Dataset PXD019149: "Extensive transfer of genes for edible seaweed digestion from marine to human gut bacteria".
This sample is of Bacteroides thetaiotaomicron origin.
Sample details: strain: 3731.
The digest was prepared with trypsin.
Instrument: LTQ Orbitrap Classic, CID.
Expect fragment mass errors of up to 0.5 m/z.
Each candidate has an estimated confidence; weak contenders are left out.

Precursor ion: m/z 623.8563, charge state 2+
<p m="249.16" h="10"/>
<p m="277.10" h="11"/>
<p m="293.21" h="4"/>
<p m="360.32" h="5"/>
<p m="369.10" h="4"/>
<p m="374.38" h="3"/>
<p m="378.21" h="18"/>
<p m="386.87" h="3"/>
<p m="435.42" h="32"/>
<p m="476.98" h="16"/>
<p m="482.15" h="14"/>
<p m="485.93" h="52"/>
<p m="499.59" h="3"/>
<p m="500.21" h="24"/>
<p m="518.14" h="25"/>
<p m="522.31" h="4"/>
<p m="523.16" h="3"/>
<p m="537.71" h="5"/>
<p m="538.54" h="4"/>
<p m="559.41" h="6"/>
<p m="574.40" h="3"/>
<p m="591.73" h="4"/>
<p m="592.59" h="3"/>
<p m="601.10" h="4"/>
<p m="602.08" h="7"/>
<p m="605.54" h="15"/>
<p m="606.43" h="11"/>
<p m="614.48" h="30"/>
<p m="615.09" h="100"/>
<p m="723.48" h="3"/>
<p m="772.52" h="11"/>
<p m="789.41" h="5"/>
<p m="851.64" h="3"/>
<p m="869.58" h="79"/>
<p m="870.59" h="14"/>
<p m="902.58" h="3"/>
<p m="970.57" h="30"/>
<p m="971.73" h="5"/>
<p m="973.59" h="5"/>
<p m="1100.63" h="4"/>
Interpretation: YLTPPSVDVKK (99%)
Modifications: none
Chemical formula: C58H95N13O17
Theoretical neutral mass: 1245.6969 Da
Bond coverage: 5 of 10
Order taken from the database: Y1-L2, P5-D8, V9-K10
Annotation:
  249.16 a2
  277.10 b2
  360.32 b3-18
  374.38 y3
  378.21 b3
  386.87 y7^2
  435.42 y8^2
  476.98 y9-18^2
  485.93 y9^2
  615.09 precursor-18^2
  772.52 y7
  851.64 y8-18
  869.58 y8
  870.59 y8 iso1
  970.57 y9
  971.73 y9 iso1
  1100.63 b10